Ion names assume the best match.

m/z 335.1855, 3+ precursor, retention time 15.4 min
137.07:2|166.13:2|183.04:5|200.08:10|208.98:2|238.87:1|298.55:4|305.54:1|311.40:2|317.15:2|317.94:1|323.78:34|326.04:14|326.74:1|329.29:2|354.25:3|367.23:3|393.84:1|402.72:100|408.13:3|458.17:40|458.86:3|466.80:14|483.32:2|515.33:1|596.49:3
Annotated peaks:
354.25 → y4
483.32 → y5 +E
596.49 → y6 +I
298.55 → y6^2
367.23 → y7^2 +H
402.72 → y8^2 +A
466.80 → y9^2 +Q
200.08 → b2 +AQ
408.13 → b4 +AH
326.04 → b6^2 +IE
183.04 → b2-17
Sequences that fit: {"AQAHIEAGAK[+8.0142]": "99%"}
Modified residues: a heavy SILAC label on K10; Bonds covered: 6 of 9; Observed mass: 1002.535 Da; Order not shown by the fragments: A7-K10

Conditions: organism=Staphylococcus aureus subsp. aureus str. Newman. Digest: trypsin. The fragmentation method was CID. Fragment m/z values are accurate only to about 0.5.